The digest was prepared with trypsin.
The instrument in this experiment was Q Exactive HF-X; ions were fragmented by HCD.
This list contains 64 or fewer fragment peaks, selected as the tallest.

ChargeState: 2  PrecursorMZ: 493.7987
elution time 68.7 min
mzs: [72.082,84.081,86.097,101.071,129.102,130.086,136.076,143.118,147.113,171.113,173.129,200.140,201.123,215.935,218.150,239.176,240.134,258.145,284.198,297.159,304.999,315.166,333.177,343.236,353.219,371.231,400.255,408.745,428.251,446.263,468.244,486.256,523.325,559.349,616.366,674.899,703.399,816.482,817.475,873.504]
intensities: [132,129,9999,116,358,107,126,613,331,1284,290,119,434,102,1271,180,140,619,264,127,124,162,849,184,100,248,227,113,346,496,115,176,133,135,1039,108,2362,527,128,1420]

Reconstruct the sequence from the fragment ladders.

Precursor (2+) at m/z 493.7987: neutral mass 985.583 Da.

y ladder (C-terminus first), start = water + proton (19.018):
y1 147.113: +128.095 = K
y2 218.150: +71.037 = A
y3 333.177: +115.027 = D
y4 446.263: +113.086 = L/I
y5 559.349: +113.086 = L/I
y6 616.366: +57.017 = G
y7 703.399: +87.033 = S
y8 816.482: +113.083 = L/I
y9 873.504: +57.022 = G
Step from the final y ion to the whole peptide (MH+): 113.09 = L/I

b series from the N-terminal end, starting value H+ (1.007):
b2 171.113: +170.106 = tentatively A + V, or G + L/I, order unknown
b3 284.198: +113.085 = L/I
b4 371.231: +87.033 = S
b5 428.251: +57.020 = G

The spectrum is assigned to LGLSGLIDAK, calculated mass 985.581 Da. The mass differences alone cannot distinguish L from I.

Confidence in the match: 99%
Marked peaks:
  86.097 imm(L/I)
  703.399 y_7
  873.504 y_9
  171.113 b_2
  218.150 y_2
  616.366 y_6
  333.177 y_3
  258.145 int GLS
  143.118 a_2
  816.482 y_8
  446.263 y_4
  201.123 y_2-NH3
  129.102 y_1-H2O
  428.251 b_5
  147.113 y_1
  284.198 b_3
  371.231 b_4
  400.255 a_5
  343.236 a_4
  315.166 y_3-H2O
  240.134 int GLS-H2O
  559.349 y_5
  523.325 b_6-H2O
  84.081 imm(K-NH3)
  200.140 y_2-H2O
  408.745 y_8^2
  130.086 y_1-NH3
  353.219 b_4-H2O